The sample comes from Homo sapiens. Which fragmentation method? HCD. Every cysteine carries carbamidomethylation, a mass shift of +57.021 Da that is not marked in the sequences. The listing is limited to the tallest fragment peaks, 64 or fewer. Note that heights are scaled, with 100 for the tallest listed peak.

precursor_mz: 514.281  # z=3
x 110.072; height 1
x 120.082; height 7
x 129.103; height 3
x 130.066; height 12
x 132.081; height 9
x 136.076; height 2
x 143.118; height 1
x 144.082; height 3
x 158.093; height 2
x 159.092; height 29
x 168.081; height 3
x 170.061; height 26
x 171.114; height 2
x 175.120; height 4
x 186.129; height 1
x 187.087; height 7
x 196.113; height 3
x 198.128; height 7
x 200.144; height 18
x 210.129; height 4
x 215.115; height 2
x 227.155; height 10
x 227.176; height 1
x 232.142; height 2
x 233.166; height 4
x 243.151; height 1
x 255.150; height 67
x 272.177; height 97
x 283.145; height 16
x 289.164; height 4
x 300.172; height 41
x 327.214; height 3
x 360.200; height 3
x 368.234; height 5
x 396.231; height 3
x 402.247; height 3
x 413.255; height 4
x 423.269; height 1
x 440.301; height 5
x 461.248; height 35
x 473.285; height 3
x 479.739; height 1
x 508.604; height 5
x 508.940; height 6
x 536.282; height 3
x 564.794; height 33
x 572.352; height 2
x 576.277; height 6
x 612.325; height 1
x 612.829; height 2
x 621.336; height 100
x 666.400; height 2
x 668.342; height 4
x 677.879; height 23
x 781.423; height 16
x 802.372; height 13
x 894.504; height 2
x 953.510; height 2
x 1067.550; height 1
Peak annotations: 175.120 [y(1)] | 232.142 [y(2)] | 289.164 [y(3)] | 360.200 [y(4)] | 461.248 [y(5)] | 576.277 [y(6)] | 802.372 [y(8)] | 479.739 [y(9)++] | 536.282 [y(10)++] | 564.794 [y(11)++] | 621.336 [y(12)++] | 677.879 [y(13)++] | 300.172 [b(2)] | 413.255 [b(3)] | 158.093 [y(1)-NH3] | 215.115 [y(2)-NH3] | 612.325 [y(12)-H2O++] | 612.829 [y(12)-NH3++] | 272.177 [a(2)] | 508.604 [prec-NH3+++] | 143.118 [int(LG-CO)] | 171.114 [int(LG)] | 227.176 [int(LL)] | 327.214 [int(GLR)] | 440.301 [int(LGLR)] | 159.092 [imm(W)] | 508.940 [prec-NH3+++ isotope]
Match: WLLGLRPEDTAGGR [near certain, 99%]
Modifications: none
Molecular formula: C68H109N21O20
Monoisotopic mass: 1539.8158 Da
Protein's organism: Homo sapiens
Neutral mass: 1539.821 Da
Residues whose order the peaks leave open: P7-E8